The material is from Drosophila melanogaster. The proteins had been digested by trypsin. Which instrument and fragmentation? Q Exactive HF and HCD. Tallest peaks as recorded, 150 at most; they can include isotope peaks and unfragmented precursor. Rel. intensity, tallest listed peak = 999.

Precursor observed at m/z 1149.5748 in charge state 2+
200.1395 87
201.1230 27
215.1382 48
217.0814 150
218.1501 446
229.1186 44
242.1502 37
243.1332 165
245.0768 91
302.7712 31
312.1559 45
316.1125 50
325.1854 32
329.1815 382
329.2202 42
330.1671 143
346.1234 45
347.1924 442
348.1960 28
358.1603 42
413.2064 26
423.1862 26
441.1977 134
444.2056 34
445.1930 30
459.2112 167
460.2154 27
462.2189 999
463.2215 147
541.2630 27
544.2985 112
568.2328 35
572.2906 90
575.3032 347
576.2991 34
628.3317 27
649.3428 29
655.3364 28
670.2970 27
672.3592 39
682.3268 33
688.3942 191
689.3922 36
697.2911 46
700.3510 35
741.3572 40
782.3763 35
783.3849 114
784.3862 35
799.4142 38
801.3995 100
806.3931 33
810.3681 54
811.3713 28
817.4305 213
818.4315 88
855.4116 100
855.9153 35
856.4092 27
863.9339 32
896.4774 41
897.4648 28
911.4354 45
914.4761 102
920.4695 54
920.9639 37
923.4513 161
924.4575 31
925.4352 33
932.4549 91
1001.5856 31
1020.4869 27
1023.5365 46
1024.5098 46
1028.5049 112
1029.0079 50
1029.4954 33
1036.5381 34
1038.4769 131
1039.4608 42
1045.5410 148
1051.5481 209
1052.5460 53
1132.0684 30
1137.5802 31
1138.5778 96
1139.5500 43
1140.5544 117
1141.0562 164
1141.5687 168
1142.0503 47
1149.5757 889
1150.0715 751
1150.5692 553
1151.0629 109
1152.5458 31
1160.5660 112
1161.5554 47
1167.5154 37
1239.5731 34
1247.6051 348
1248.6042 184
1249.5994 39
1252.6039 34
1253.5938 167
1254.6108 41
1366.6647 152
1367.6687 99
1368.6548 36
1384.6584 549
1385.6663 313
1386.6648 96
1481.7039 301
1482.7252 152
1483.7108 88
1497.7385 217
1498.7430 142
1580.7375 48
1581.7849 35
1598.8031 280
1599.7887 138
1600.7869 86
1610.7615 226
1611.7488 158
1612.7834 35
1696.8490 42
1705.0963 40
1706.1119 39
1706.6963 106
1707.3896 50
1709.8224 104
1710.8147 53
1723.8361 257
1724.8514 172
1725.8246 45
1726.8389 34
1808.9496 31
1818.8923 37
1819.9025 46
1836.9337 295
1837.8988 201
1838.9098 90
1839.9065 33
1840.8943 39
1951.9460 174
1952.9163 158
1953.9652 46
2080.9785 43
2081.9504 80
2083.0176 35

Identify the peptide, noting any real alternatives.
LESELQTLHSDLDELLN[Deamidated]EAK - secure

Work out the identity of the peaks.
y_2 at 218.1501 | y_3 at 347.1924 | y_4 at 462.2189 | y_5 at 575.3032 | y_6 at 688.3942 | y_7 at 817.4305 | y_8 at 932.4549 | y_9 at 1045.5410 | y_10 at 1160.5660 | y_11 at 1247.6051 | y_12 at 1384.6584 | y_13 at 1497.7385 | y_14 at 1598.8031 | y_15²⁺ at 863.9339 | y_16²⁺ at 920.4695 | y_18²⁺ at 1028.5049 | b_2 at 243.1332 | b_3 at 330.1671 | b_4 at 459.2112 | b_5 at 572.2906 | b_6 at 700.3510 | b_7 at 801.3995 | b_8 at 914.4761 | b_9 at 1051.5481 | b_10 at 1138.5778 | b_11 at 1253.5938 | b_12 at 1366.6647 | b_13 at 1481.7039 | b_13²⁺ at 741.3572 | b_14 at 1610.7615 | b_15 at 1723.8361 | b_16 at 1836.9337 | b_17 at 1951.9460 | b_18 at 2080.9785 | y_2-H2O at 200.1395 | y_2-NH3 at 201.1230 | y_3-H2O at 329.1815 | y_4-H2O at 444.2056 | y_4-NH3 at 445.1930 | y_7-H2O at 799.4142 | y_14-NH3 at 1581.7849 | y_15-NH3 at 1709.8224 | y_15-NH3²⁺ at 855.4116 | b_3-H2O at 312.1559 | b_4-H2O at 441.1977 | b_7-H2O at 783.3849 | b_8-H2O at 896.4774 | b_8-NH3 at 897.4648 | b_16-H2O at 1818.8923 | b_16-NH3 at 1819.9025 | a_2 at 215.1382 | a_5 at 544.2985 | a_6 at 672.3592 | parent-H2O²⁺ at 1140.5544 | parent²⁺ at 1149.5757 | ES internal at 217.0814 | DL internal at 229.1186 | LQ internal at 242.1502 | DE internal at 245.0768 | N[Deamidated]EA internal at 316.1125 | ESE internal at 346.1234 | LDE internal at 358.1603 | y_3+i at 348.1960 | b_4+i at 460.2154 | y_4+i at 463.2215 | y_6+i at 689.3922 | b_7-H2O+i at 784.3862 | y_7+i at 818.4315 | y_15-NH3²⁺+i at 855.9153 | y_15-NH3²⁺+2i at 856.4092 | y_16²⁺+i at 920.9639 | y_18²⁺+i at 1029.0079 | b_9+i at 1052.5460 | parent-H2O²⁺+i at 1141.0562 | parent²⁺+i at 1150.0715 | parent²⁺+2i at 1150.5692 | parent²⁺+3i at 1151.0629 | y_11+i at 1248.6042 | y_11+2i at 1249.5994 | b_12+i at 1367.6687 | y_12+i at 1385.6663 | y_12+2i at 1386.6648 | y_13+i at 1498.7430 | y_15-NH3+i at 1710.8147 | b_15+i at 1724.8514

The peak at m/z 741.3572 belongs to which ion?
The annotation at m/z 741.3572 is b_13²⁺, which stands for the first 13 residues (LESELQTLHSDLD), charge 2+.